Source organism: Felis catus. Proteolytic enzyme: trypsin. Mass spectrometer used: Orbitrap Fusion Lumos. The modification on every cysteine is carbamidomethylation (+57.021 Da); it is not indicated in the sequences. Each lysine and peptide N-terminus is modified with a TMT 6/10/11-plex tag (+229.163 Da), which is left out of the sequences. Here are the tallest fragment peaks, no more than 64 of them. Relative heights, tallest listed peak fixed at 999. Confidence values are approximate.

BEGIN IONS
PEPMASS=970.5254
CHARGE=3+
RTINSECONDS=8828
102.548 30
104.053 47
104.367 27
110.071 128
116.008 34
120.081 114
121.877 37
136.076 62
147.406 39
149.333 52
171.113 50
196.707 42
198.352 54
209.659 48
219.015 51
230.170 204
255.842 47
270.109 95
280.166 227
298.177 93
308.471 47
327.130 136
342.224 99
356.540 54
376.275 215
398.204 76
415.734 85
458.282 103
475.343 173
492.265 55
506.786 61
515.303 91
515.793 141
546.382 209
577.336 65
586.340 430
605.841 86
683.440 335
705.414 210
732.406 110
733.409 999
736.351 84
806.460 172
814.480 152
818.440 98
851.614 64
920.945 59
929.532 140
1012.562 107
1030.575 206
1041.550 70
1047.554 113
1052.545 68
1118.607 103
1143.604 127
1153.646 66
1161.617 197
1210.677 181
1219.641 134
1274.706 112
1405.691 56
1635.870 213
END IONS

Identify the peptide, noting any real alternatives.
VEGAFPVTMLPGDGVGPELMHAVK (confidence 0.99)

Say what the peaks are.
376.275  y_1
475.343  y_2
546.382  y_3
683.440  y_4
342.224  y_4 2+
814.480  y_5
577.336  y_8 2+
1210.677  y_9
605.841  y_9 2+
1635.870  y_14
818.440  y_14 2+
458.282  b_2
515.303  b_3
586.340  b_4
733.409  b_5
929.532  b_7
1030.575  b_8
1161.617  b_9
1274.706  b_10
1012.562  b_8-H2O
1143.604  b_9-H2O
171.113  internal AV
270.109  internal PGD
280.166  internal PVT-H2O
298.177  internal PVT
327.130  internal PGDG
104.053  imm. M
110.071  imm. H
120.081  imm. F
230.170  intact tag
Probable co-eluting peptide: FTQVTPTSLTAQWTAPNVQLTGYR (3+), giving b_4 705.414, b_5 806.460, y_9 1047.554, y_11 1219.641